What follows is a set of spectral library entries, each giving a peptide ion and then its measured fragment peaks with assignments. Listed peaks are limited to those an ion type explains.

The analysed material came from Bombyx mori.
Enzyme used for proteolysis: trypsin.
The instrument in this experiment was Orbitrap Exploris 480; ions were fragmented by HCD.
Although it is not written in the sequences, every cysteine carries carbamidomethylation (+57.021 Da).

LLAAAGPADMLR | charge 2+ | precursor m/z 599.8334
158.093	0.097 y_1-NH3
175.120	0.578 y_1
199.181	0.873 a_2
214.119	0.162 int. AAA
227.176	0.779 b_2
256.166	0.150 int. LAA
298.213	0.393 b_3
327.204	0.071 int. LAAA
351.685	0.119 y_6++
369.248	0.083 b_4
380.199	0.069 y_7++
419.243	0.256 y_3
517.242	0.084 y_4-NH3
605.315	0.072 y_5
702.364	0.423 y_6
759.383	0.978 y_7
830.421	0.807 y_8
901.458	0.600 y_9
972.495	1.000 y_10
How sure: 0.99

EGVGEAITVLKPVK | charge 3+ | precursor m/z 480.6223
159.077	0.270 a_2
169.061	0.300 b_2-H2O
187.072	0.853 b_2
240.099	0.067 int. GEA-H2O
258.109	0.585 int. GEA
258.145	0.180 a_3
268.130	0.245 b_3-H2O
286.141	0.094 b_3
314.209	0.106 int. ITV
325.148	0.083 b_4-H2O
343.237	0.608 y_3
392.769	0.191 y_7++
449.312	0.071 y_8++
471.332	0.246 y_4
484.831	0.122 y_9++
577.864	0.169 y_11++
584.416	0.328 y_5
683.484	0.298 y_6
784.532	1.000 y_7
897.617	0.147 y_8
968.653	0.112 y_9
How sure: 0.99